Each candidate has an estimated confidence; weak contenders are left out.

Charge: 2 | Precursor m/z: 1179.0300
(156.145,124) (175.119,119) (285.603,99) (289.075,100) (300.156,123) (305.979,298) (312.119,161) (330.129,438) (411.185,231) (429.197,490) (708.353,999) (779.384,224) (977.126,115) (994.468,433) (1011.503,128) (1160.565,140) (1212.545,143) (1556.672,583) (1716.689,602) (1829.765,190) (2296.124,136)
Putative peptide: EAEVVLC(cam)GGTESMSQAPYC(pam)VR
Confidence: medium, 70%
Other candidates: -
Fragment ions: y1+ at 175.12 | internal AEV at 300.16 | b3-H2O+ at 312.12 | b3+ at 330.13 | b4-H2O+ at 411.19 | b4+ at 429.20 | y5+ at 708.35 | y6+ at 779.38 | y8+ at 994.47 | y10+ at 1212.55 | y14+ at 1556.67 | y15+ at 1716.69 | y16+ at 1829.77

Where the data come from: The specimen is from Homo sapiens. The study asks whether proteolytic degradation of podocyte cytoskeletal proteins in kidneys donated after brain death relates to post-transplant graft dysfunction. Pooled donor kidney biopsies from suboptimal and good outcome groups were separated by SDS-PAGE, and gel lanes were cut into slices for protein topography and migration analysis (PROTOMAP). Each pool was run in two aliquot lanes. Experimental condition: run type: fraction series; material: kidney cortex biopsy, pooled; fraction: gel slice 15. Proteins were cut into peptides with trypsin. MS used: Q Exactive HF.